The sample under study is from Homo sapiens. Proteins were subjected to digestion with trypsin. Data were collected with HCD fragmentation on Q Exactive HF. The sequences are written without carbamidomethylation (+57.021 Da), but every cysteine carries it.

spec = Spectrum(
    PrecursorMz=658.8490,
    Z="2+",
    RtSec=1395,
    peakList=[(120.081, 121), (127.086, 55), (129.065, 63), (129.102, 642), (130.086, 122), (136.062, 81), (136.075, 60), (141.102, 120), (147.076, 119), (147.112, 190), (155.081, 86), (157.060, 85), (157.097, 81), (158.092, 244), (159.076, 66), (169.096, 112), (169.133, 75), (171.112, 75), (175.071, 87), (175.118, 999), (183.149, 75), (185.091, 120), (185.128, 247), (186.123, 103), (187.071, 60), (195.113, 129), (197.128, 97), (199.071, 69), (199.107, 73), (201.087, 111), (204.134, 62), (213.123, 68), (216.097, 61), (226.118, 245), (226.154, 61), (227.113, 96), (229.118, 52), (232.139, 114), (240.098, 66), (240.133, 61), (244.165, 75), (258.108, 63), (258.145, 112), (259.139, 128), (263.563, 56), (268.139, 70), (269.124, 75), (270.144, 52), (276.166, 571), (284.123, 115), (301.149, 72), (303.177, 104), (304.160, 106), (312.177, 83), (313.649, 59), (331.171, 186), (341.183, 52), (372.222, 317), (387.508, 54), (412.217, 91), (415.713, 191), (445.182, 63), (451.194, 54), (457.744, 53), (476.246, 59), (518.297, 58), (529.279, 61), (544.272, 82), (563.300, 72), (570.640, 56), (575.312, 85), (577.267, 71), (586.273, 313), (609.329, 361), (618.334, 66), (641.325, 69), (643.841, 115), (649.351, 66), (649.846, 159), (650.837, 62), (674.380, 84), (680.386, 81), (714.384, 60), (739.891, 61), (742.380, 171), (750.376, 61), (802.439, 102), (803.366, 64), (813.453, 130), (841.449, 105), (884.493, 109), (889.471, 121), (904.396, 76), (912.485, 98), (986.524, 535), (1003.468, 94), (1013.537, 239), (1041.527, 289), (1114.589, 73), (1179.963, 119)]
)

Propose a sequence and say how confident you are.
* SSRPSQVVAETR (99%)

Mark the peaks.
- 147.08: a2
- 157.06: b2-H2O
- 158.09: y1-NH3
- 175.07: b2
- 175.12: y1
- 259.14: y2-NH3
- 276.17: y2
- 303.18: a3
- 313.65: b6-NH3++
- 331.17: b3
- 412.22: int PSQV
- 476.25: y4
- 563.30: y10-NH3++
- 575.31: y5
- 649.85: precursor-H2O++
- 674.38: y6
- 714.38: a7
- 742.38: b7
- 802.44: y7
- 813.45: a8
- 841.45: b8
- 884.49: a9
- 889.47: y8
- 912.49: b9
- 986.52: y9
- 1013.54: a10
- 1041.53: b10

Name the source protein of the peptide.
Elongation factor 2 (EEF2, P13639), residues 828 to 839.

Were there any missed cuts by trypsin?
No.

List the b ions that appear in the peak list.
b2, b3, b7, b8, b9 and b10.